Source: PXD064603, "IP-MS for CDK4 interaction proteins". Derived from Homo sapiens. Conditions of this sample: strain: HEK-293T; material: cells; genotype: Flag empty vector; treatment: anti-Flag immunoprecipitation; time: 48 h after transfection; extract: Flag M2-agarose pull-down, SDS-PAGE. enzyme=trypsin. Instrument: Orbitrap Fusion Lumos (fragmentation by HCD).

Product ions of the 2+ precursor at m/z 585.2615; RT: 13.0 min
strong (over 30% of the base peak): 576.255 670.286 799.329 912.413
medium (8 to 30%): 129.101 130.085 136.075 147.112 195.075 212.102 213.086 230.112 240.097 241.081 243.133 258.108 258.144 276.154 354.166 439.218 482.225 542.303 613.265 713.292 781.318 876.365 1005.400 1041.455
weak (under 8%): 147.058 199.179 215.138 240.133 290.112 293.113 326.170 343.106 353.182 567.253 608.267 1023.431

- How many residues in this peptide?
  Residue count: 9.

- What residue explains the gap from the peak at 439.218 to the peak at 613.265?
  Subtraction gives 174.047, which matches the residue mass of cysteine (C) with propionamide (174.046).

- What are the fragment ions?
  147.112: y1 +K | 276.154: y2 +E | 439.218: y3 +Y | 613.265: y4 +C[Propionamide] | 670.286: y5 +G | 799.329: y6 +E | 912.413: y7 +L | 1041.455: y8 +E | 258.108: b2 +QE | 129.101: y1-H2O | 130.085: y1-NH3 | 258.144: y2-H2O | 781.318: y6-H2O | 240.097: b2-H2O | 241.081: b2-NH3 | 353.182: b3-H2O | 354.166: b3-NH3 | 482.225: b4-H2O | 713.292: b6-H2O | 1005.400: b8-H2O | 230.112: a2 | 576.255: parent-H2O 2+ | 215.138: int EL-CO | 243.133: int EL | 293.113: int YE | 136.075: imm Y

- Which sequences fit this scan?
  1. QELEGC[Propionamide]YEK [high]